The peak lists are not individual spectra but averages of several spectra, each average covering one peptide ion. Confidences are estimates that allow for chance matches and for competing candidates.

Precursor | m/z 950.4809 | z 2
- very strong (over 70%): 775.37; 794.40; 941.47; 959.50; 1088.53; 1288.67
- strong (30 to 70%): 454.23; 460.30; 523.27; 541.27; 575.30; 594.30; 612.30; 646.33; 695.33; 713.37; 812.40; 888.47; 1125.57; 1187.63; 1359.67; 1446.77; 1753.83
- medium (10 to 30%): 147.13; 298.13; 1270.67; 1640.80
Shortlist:
1) Q(pyro)TLQSATVEAIEADEAIK | almost certain, 99%
Formula: C81H134N20O32 | Intensity explained: 95% | Backbone bonds with an ion: 13 of 17 | Taxon: Rattus norvegicus
Annotation: y1 = 147.13 | y4 = 460.30 | y5 = 575.30 | y6 = 646.33 | y7 = 775.37 | y8 = 888.47 | y9 = 959.50 | y10 = 1088.53 | y11 = 1187.63 | y12 = 1288.67 | y13 = 1359.67 | y14 = 1446.77 | b4 = 454.23 | b5 = 541.27 | b6 = 612.30 | b7 = 713.37 | b8 = 812.40 | b11 = 1125.57 | b16 = 1640.80 | b17 = 1753.83 | y12-H2O = 1270.67 | b5-H2O = 523.27 | b7-H2O = 695.33 | b8-H2O = 794.40 | a3 = 298.13 | b6-H2O or y11²⁺ = 594.30

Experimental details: Species of origin: Rattus norvegicus. Dissociation method: CID. Low-resolution MS/MS; allow 0.5 m/z on fragment masses.